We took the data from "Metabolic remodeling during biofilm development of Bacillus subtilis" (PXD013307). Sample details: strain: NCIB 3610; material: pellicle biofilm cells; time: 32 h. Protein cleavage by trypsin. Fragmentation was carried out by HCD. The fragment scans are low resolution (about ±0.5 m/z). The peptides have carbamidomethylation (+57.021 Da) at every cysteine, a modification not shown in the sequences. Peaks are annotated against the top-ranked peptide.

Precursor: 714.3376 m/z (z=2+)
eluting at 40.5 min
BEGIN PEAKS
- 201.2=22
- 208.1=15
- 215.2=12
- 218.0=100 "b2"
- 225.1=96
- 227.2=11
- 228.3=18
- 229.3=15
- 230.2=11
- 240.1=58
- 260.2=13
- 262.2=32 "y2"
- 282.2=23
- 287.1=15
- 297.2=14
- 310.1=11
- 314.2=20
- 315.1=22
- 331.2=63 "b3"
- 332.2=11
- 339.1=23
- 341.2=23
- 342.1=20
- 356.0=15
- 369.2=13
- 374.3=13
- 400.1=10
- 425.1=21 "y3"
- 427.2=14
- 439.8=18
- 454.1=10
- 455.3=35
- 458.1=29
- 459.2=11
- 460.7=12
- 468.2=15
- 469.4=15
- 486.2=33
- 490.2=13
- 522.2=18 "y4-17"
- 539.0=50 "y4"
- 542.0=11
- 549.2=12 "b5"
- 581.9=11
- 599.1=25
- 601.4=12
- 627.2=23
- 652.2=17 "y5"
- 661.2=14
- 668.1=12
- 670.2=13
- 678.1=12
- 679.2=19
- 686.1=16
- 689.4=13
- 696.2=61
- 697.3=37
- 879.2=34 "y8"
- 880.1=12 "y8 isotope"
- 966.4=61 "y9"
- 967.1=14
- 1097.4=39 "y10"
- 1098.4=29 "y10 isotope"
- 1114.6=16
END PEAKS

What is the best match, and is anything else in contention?
#1 GCLMSGGLINYDK	almost certain

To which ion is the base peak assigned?
m/z 218.0 represents b2, namely the first 2 residues (GC), charge 1+.

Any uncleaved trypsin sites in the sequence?
Count: 0.

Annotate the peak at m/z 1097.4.
The peak at m/z 1097.4 is the ion y10, which here means the last 10 residues (MSGGLINYDK), charge 1+.